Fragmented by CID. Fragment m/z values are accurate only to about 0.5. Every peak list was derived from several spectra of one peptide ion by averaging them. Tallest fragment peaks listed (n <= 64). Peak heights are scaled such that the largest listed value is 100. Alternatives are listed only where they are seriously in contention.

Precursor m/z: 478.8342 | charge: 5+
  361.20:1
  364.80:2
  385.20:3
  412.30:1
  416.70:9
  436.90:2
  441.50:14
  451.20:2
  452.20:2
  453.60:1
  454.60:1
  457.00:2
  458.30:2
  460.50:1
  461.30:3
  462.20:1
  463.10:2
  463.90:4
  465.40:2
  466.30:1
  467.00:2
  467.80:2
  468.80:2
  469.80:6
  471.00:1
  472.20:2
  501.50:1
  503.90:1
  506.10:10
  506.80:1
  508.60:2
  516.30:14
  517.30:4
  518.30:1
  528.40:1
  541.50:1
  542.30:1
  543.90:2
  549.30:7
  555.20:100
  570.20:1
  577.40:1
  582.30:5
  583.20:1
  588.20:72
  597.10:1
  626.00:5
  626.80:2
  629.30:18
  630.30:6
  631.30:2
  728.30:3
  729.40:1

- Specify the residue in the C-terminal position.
  It is arginine (R).

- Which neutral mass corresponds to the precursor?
  Evaluating 5 × (m/z − 1.00728) gives 2389.135 Da.

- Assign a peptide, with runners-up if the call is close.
  - RLDMLVFAHDHVGHGQSEGER - 99%

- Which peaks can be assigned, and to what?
  b3	385.20
y14+++	506.10
b4	516.30
b4 isotope	517.30
y15+++	555.20
y16+++	588.20
b5	629.30
b5 isotope	630.30
b6	728.30
b6 isotope	729.40

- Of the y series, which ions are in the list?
  y14, y15 and y16.

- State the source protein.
  Monoglyceride lipase (Mgll, Q8R431), residues 67 to 87.

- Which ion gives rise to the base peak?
  The annotation at m/z 555.20 is y15+++, which stands for the last 15 residues (FAHDHVGHGQSEGER), charge 3+.

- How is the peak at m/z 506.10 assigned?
  m/z 506.10 is assigned as y14+++, that is, the last 14 residues (AHDHVGHGQSEGER), charge 3+.